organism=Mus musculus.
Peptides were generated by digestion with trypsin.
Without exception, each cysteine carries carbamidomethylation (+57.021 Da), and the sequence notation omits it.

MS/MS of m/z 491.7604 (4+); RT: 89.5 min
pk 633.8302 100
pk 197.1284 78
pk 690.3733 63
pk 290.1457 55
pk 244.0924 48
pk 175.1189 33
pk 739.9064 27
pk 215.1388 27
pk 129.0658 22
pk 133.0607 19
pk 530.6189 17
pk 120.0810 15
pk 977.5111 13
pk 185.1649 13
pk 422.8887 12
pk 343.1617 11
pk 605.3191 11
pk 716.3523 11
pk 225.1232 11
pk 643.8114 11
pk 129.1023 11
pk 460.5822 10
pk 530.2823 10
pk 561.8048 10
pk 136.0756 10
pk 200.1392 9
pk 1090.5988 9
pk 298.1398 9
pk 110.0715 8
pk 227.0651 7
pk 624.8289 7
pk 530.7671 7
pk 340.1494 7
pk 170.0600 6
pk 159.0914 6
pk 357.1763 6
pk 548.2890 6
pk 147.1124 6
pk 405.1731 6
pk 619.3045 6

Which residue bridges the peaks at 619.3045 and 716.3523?
gap=97.0478; residue=proline (P); residue mass=97.0528

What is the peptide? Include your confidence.
EIDQVIGSHRLPTLDDR (0.99)

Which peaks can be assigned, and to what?
y1 (175.1189) | y2 (290.1457) | y3 (405.1731) | y5 (619.3045) | y6 (716.3523) | y9++ (561.8048) | y10++ (605.3191) | y11++ (633.8302) | y11+++ (422.8887) | y12++ (690.3733) | y12+++ (460.5822) | y13++ (739.9064) | b2-H2O (225.1232) | b3-H2O (340.1494) | a2 (215.1388) | internal DQ (244.0924) | internal DQV (343.1617) | internal IDQ (357.1763) | imm H (110.0715)

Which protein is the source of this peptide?
Cytochrome P450 2B9 (Cyp2b9, P12790), residues 327 to 343; number of other genes with the same peptide: 4.

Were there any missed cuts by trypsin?
Number missed: 1, directly after R10.

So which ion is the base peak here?
What appears at m/z 633.8302 is y11++, namely the last 11 residues (GSHRLPTLDDR), charge 2+.

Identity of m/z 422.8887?
m/z 422.8887 represents y11+++, namely the last 11 residues (GSHRLPTLDDR), charge 3+.